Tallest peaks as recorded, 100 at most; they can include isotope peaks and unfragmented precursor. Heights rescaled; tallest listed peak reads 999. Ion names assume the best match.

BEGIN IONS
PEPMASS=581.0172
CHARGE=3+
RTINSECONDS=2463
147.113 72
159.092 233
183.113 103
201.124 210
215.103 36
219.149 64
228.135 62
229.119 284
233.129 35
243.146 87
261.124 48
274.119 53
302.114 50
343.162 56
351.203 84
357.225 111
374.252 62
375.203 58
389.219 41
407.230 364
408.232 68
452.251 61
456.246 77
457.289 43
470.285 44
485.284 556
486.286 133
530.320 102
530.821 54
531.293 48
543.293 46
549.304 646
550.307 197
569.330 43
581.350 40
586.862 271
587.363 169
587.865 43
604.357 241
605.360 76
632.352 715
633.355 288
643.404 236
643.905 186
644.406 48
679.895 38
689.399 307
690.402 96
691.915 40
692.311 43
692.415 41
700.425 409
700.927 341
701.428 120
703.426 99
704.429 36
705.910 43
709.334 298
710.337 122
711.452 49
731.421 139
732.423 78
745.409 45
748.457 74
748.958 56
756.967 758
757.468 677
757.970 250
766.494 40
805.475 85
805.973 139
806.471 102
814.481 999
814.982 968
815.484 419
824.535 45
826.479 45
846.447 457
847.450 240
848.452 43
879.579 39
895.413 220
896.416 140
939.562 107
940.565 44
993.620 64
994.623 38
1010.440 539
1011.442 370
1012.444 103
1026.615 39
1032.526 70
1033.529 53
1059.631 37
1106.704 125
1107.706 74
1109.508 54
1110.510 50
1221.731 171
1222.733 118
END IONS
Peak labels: 147.113 is y1+, 201.124 is a2+, 228.135 is LN internal, 229.119 is b2+, 233.129 is PY-CO internal, 261.124 is PY internal, 343.162 is DLN internal, 389.219 is y3-H2O+, 407.230 is y3+, 408.232 is y3+ iso1, 456.246 is b4+, 470.285 is b8++, 530.320 is y9++, 530.821 is y9++ iso1, 543.293 is PGKPY internal, 569.330 is b5+, 586.862 is y10++, 587.363 is y10++ iso1, 587.865 is y10++ iso2, 643.404 is y11++, 643.905 is y11++ iso1, 644.406 is y11++ iso2, 689.399 is y6+, 690.402 is y6+ iso1, 691.915 is y12-NH3++, 692.415 is y12-NH3++ iso1, 700.425 is y12++, 700.927 is y12++ iso1, 701.428 is y12++ iso2, 748.457 is y13-NH3++, 748.958 is y13-NH3++ iso1, 756.967 is y13++, 757.468 is y13++ iso1, 757.970 is y13++ iso2, 805.475 is y14-H2O++, 805.973 is y14-NH3++, 806.471 is y14-NH3++ iso1, 814.481 is y14++, 814.982 is y14++ iso1, 815.484 is y14++ iso2, 939.562 is b8+, 940.565 is b8+ iso1, 1059.631 is y9+
Top hit: IDLNLLTRIPGKPYK, 0.99
Precursor error: -0.0 ppm | Explained intensity: 52% | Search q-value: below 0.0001
Likely interfering peptide: RSIQFVDWC[Carbamidomethyl]PTGFK [z=3] - 351.203 is y3+, 357.225 is b3+, 452.251 is y4+, 485.284 is b4+, 549.304 is y5+, 632.352 is b5+, 709.334 is y6+, 731.421 is b6+, 846.447 is b7+, 895.413 is y7+, 1010.440 is y8+, 1032.526 is b8+, 1109.508 is y9+

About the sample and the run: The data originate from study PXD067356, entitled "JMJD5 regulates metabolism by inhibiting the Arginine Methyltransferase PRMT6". Species in the dataset: Homo sapiens and Mus musculus. Sample details: genotype: JMJD5 catalytically dead mutant. The enzyme used for digestion was trypsin. Peptides were fragmented with HCD and the spectra were recorded on Orbitrap Fusion Lumos.